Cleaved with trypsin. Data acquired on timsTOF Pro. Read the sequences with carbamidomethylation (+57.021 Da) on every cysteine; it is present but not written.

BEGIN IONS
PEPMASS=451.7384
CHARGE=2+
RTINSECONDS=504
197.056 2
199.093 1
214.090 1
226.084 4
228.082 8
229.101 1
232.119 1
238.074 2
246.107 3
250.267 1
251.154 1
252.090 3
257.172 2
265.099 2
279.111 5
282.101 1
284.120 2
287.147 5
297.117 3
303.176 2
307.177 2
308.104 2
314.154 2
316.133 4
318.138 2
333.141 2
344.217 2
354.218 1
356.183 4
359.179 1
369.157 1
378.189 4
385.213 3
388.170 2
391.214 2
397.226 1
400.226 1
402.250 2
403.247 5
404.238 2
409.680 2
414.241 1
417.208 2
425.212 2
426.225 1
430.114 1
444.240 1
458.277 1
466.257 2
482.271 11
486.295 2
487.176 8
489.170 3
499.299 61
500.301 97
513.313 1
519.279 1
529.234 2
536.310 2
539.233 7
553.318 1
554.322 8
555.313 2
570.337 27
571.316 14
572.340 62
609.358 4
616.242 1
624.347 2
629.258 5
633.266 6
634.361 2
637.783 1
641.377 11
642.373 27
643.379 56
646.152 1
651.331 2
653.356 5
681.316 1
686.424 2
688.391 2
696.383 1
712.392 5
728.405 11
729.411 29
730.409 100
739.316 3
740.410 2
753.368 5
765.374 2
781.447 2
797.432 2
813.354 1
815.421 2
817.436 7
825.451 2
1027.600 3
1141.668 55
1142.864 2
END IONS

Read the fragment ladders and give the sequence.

Precursor at m/z 451.7384 and 2+, hence neutral mass 901.462 Da.

y fragments, read from the C-terminus, starting with one water and one proton (19.018):
y2 303.176: +284.158 = a gap that could be Q + R
y3 402.250: +99.074 = V
y4 499.299: +97.049 = P
y5 570.337: +71.038 = A
y6 641.377: +71.040 = A
y7 728.405: +87.028 = S
How far from the last y ion to MH+? 174.06 = possibly S + S

Together the steps give <gap 174.06>SAAPV<gap 284.158>, with each open stretch written as its mass.

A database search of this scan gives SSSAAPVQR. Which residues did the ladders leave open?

- SS: calculated 174.064, observed 174.06
- QR: calculated 284.160, observed 284.158
Calculated mass 901.462 Da; observed 901.462 Da.

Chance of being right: 99%
What each peak is: {"y2": 303.18, "b4": 333.14, "y3-NH3": 385.21, "y3": 402.25, "y4-NH3": 482.27, "y4": 499.30, "y5-NH3": 553.32, "y5": 570.34, "y6-NH3": 624.35, "y6": 641.38, "y7": 728.41, "y8-H2O": 797.43}